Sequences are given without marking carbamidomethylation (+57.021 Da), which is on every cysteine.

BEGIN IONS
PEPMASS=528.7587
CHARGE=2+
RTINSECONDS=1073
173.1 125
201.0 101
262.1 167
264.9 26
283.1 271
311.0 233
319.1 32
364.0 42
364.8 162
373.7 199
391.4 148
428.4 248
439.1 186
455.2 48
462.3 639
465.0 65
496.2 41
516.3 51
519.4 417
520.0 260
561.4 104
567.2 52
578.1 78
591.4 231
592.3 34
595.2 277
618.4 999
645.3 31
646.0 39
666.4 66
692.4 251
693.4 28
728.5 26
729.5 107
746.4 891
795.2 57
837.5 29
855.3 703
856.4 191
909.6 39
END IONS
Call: FYQGVAESR
P(correct): 0.99
Chemical formula: C47H69N13O15
Explained intensity: 66%
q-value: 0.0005
Residues whose order the peaks leave open: S8-R9
Explained peaks:
ion	m/z
y2+	262.1
a2+	283.1
b2+	311.0
y7-H2O++	364.8
y7++	373.7
y3+	391.4
b3+	439.1
y8++	455.2
y4+	462.3
b4+	496.2
parent-H2O++	519.4
y5+	561.4
b5+	595.2
y6+	618.4
b6+	666.4
y7-H2O+	728.5
y7-NH3+	729.5
y7+	746.4
b7+	795.2
y8+	909.6

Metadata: Species in the dataset: Acetobacterium wieringae and Anaerotignum neopropionicum DSM 3847. The protease used was trypsin. Precursors were fragmented using CID; instrument: LTQ Orbitrap. MS2 resolution: low (0.5 m/z tolerance).